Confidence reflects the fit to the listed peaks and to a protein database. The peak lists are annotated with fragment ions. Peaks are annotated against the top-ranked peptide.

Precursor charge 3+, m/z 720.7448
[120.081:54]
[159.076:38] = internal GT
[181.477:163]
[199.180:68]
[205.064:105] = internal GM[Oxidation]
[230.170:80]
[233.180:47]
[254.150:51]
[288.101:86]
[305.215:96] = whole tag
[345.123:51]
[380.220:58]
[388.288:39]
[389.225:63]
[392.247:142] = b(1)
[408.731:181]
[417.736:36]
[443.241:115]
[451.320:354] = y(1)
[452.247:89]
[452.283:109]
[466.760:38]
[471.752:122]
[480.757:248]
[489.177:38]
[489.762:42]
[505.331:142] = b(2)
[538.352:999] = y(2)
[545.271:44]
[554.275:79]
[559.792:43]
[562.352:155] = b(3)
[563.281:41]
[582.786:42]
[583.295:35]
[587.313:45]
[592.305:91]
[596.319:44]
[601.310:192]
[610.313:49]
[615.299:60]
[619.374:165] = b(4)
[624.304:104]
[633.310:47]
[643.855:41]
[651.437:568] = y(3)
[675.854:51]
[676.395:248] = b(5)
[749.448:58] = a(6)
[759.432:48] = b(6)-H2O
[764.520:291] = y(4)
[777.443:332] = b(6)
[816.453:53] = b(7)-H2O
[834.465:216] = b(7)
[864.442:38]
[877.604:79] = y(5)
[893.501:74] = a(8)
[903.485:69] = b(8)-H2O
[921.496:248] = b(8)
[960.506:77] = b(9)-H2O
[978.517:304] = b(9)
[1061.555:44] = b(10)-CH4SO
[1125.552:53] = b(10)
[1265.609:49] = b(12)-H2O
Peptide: [TMTpro]-SLGGGTGSGM[Oxidation]GTLLISK[TMTpro]
Posterior probability: 50%
Alternative assignments: [TMTpro]-SLGGGTGSGM[Oxidation]GTLLLSK[TMTpro], 50%
Mass alone cannot separate the I and L versions.
Measured neutral mass: 2159.213 Da

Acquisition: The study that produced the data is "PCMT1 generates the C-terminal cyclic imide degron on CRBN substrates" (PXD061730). Species in the dataset: Homo sapiens and Mus musculus. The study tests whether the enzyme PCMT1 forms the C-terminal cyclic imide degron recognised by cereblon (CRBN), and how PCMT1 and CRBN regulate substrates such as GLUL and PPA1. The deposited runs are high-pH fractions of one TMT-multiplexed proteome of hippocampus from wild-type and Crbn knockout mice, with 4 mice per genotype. Sample conditions: run type: fraction series; material: hippocampus; tmt channels: wild type and Crbn knockout mice (4 each); fraction: 7. Proteolysis was carried out with trypsin. Mass spectrometer: Orbitrap Eclipse. Fragmentation method: HCD.